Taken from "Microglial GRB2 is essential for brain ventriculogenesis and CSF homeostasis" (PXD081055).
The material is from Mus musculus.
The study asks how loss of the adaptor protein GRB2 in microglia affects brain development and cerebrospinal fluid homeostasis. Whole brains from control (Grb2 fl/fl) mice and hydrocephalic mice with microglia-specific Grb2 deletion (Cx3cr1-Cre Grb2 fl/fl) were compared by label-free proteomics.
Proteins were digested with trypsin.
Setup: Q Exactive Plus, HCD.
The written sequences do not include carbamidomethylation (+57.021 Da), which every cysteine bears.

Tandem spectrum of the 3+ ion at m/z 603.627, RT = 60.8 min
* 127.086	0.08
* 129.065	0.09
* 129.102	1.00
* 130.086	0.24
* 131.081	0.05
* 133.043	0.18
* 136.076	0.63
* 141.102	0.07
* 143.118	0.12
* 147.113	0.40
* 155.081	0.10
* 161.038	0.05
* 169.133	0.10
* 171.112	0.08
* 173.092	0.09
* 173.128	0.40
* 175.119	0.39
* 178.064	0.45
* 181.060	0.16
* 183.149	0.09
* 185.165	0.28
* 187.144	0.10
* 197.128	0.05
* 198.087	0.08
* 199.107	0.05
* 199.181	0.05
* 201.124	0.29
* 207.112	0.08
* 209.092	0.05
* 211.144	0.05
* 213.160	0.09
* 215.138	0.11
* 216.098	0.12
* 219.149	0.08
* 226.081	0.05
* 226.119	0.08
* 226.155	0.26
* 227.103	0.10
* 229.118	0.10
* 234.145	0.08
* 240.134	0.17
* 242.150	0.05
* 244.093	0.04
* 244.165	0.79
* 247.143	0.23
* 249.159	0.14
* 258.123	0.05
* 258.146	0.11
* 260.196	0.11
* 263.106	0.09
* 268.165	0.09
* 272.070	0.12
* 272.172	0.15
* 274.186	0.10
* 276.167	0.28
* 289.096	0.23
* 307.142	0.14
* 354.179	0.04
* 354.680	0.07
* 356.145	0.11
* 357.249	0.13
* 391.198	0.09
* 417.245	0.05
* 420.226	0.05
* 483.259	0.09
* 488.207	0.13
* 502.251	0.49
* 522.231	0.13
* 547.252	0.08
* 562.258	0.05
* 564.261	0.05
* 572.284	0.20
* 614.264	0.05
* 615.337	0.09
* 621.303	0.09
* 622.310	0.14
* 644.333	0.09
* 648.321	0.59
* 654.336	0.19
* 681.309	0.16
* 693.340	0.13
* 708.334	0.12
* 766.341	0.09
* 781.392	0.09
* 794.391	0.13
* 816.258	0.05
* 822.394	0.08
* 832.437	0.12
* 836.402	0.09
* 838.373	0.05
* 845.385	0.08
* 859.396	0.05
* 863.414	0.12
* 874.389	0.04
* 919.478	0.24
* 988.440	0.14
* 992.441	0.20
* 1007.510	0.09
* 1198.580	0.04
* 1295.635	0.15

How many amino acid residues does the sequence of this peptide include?
The peptide is 15 residues long.

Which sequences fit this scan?
CQPKPPIEEDIPEEK
Match confidence: 99%

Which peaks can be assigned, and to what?
y1 147.113, y4 502.251, y5 615.337, y7 859.396, y8 988.440, y10 1198.580, y11 1295.635, y11 2+ 648.321, b2 289.096, b6 2+ 354.680, y1-H2O 129.102, y1-NH3 130.086, y2-H2O 258.146, b2-NH3 272.070, a1 133.043